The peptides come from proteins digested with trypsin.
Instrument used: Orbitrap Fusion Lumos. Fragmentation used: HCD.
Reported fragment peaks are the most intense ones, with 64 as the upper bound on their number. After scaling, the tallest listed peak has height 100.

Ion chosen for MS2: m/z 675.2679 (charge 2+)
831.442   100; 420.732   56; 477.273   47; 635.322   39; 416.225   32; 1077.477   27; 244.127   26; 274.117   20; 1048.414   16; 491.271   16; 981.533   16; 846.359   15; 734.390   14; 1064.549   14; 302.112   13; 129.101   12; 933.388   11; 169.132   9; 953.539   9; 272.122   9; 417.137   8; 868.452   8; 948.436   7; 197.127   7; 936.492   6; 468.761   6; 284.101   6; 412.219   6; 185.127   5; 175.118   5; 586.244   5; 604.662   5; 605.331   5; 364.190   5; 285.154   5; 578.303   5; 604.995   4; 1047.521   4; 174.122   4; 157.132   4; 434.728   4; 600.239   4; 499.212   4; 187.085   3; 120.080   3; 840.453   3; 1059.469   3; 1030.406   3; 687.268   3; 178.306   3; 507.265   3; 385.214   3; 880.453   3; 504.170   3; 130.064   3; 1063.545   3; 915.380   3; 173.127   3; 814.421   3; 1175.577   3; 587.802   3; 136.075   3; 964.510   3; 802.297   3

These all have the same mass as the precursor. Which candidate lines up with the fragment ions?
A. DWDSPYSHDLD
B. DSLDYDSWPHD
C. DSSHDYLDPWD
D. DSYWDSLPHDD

Candidate A.

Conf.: near certain
Assigned peaks:
mz,ion
274.117,a2
1048.414,y9
846.359,y7
302.112,b2
933.388,y8
417.137,b3
284.101,b2-H2O
586.244,y5
499.212,y4
1030.406,y9-H2O
504.170,b4
915.380,y8-H2O
136.075,immonium Y